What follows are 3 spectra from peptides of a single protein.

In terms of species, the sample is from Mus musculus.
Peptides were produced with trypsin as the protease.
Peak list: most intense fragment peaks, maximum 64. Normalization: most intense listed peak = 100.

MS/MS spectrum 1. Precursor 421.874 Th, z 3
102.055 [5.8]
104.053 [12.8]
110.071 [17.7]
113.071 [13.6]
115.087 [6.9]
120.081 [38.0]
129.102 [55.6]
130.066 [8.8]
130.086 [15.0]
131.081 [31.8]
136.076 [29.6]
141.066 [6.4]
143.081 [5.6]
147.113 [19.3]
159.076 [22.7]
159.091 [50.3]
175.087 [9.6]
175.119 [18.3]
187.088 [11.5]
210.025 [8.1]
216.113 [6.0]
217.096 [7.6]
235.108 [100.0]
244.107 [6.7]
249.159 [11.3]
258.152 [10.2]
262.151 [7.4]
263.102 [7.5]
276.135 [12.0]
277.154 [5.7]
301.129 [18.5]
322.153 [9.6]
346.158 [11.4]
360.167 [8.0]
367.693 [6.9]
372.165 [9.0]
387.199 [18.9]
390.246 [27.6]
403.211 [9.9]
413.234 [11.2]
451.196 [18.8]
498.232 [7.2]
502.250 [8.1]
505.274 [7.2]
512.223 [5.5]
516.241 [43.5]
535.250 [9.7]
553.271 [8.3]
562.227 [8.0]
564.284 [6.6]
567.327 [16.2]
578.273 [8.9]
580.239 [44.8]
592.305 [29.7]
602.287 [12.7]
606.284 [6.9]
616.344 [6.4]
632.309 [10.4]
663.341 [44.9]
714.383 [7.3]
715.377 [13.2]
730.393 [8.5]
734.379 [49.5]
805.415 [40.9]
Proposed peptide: ASGGWAAASDSRK
Chance of being right: 99%
Not ruled out: none found
Peak assignments:
- y1+, 147.113
- y3+, 390.246
- y4+, 505.274
- y5+, 592.305
- y6+, 663.341
- y7+, 734.379
- y7++, 367.693
- y8+, 805.415
- y8++, 403.211
- y11++, 553.271
- b2+, 159.076
- y1-H2O+, 129.102
- y1-NH3+, 130.086
- b2-H2O+, 141.066
- b6-H2O+, 512.223
- a2+, 131.081
- prec++, 632.309
- internal GGW, 301.129
- internal GGWA, 372.165
- immonium W, 159.091

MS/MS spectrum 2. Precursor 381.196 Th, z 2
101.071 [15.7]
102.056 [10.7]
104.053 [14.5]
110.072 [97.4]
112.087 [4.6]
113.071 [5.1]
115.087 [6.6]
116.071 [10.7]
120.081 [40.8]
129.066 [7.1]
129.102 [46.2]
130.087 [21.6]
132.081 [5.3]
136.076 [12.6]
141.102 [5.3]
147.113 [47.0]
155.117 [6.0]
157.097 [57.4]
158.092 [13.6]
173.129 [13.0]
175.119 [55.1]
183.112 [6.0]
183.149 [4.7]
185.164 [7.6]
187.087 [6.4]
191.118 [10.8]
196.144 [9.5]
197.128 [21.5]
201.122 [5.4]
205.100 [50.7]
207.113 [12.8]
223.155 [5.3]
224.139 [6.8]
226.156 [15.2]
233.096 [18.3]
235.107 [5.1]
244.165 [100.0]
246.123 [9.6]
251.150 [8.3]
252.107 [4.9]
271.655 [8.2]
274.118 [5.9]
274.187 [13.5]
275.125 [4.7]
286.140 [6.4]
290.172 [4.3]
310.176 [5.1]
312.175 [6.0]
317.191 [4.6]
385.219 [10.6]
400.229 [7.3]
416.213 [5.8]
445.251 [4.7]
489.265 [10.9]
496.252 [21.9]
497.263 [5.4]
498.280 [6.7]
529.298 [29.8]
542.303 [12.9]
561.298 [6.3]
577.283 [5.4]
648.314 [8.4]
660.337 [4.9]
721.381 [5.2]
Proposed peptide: TMLGDPK
Chance of being right: 99%
Not ruled out: none found
Peak assignments:
- y1+, 147.113
- y2+, 244.165
- y4+, 416.213
- y5+, 529.298
- y6+, 660.337
- b2+, 233.096
- y1-H2O+, 129.102
- y1-NH3+, 130.087
- y2-H2O+, 226.156
- a2+, 205.100
- internal LGD, 286.140
- immonium M, 104.053

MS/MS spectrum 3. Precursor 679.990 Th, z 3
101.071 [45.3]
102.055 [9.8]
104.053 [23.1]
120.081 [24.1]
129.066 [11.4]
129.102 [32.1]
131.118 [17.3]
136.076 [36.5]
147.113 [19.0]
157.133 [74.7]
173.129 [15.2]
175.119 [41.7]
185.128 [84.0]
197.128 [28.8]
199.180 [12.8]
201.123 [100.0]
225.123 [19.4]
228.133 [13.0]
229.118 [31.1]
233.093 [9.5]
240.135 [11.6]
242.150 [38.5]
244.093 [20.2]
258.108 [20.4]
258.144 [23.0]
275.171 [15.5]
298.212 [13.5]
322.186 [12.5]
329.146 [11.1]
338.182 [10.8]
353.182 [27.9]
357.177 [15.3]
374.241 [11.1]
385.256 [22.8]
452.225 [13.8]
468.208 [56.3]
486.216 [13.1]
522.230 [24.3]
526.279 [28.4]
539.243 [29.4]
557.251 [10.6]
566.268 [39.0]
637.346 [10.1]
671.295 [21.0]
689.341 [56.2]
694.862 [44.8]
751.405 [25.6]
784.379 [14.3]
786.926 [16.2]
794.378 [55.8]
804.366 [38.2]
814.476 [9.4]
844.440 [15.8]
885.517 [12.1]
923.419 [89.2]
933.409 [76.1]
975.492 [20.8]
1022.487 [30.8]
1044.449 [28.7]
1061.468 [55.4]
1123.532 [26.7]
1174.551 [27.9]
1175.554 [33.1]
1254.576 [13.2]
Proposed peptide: DIQEAGGIMTVEDLNNYR
Chance of being right: 99%
Not ruled out: none found
Peak assignments:
- y1+, 175.119
- y2+, 338.182
- y3+, 452.225
- y4+, 566.268
- y6+, 794.378
- y7+, 923.419
- y8+, 1022.487
- y9+, 1123.532
- y10+, 1254.576
- b2+, 229.118
- b3+, 357.177
- b4+, 486.216
- b5+, 557.251
- b7+, 671.295
- b8+, 784.379
- b4-H2O+, 468.208
- b5-H2O+, 539.243
- a2+, 201.123
- internal GGI, 228.133
- internal EAG, 258.108
- internal QEA, 329.146
- immonium Q, 101.071
- immonium E, 102.055
- immonium M, 104.053
- immonium Y, 136.076
Apparently also in the isolation window: ALLQEDYGFFR/2 at m/z 679.84, with b2+ 185.128, b3+ 298.212, y2+ 322.186, y4+ 526.279, y5+ 689.341, y6+ 804.366, y7+ 933.409, y8+ 1061.468, y9+ 1174.551

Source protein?
Glutathione hydrolase 1 proenzyme (Ggt1, Q60928).

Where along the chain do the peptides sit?
DIQEAGGIMTVEDLNNYR (239-256), TMLGDPK (327-333), ASGGWAAASDSRK (549-561).

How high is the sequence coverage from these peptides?
38 of 568 residues; coverage 7%.